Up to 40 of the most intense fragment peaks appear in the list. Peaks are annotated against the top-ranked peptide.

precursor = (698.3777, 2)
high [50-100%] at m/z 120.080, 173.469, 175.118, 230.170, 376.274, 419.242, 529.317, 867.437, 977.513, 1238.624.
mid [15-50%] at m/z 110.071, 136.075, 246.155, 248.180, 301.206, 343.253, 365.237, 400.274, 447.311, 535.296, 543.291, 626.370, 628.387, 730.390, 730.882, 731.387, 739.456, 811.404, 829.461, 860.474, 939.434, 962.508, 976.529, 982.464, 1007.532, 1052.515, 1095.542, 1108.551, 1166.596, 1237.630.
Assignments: immonium Y at 136.075, y(1) at 175.118, cleaved tag at 230.170, b(1) at 301.206, y(3) at 419.242, b(3) at 529.317, b(4) at 628.387, y(7) at 867.437, b(7) at 977.513, y(8) at 982.464, y(9) at 1095.542, b(8) at 1108.551
Best hit: (tmt)-ALDVYADMLR - 99%
Chemical formula: C59[13C]4H103N14[15N]O18S
Error: -1.6 ppm
Intensity explained: 40%
Backbone bonds with an ion: 7 of 9
From protein: Tetratricopeptide repeat domain-containing protein (CTHT_0031070, G0S484)
Residues whose order the peaks leave open: Y5-D7

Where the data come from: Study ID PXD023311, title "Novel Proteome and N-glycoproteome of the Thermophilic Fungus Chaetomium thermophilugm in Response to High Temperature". Source species: Thermochaetoides thermophila. Experimental condition: strain: CGMCC 3.17990; material: mycelium; medium: CCM medium; time: 3 days growth; temperature: 30, 50 and 55 °C mixed in one TMT set; fraction: 5. Digestion of the proteins employed trypsin. Instrument: Q Exactive Plus (fragmentation by HCD).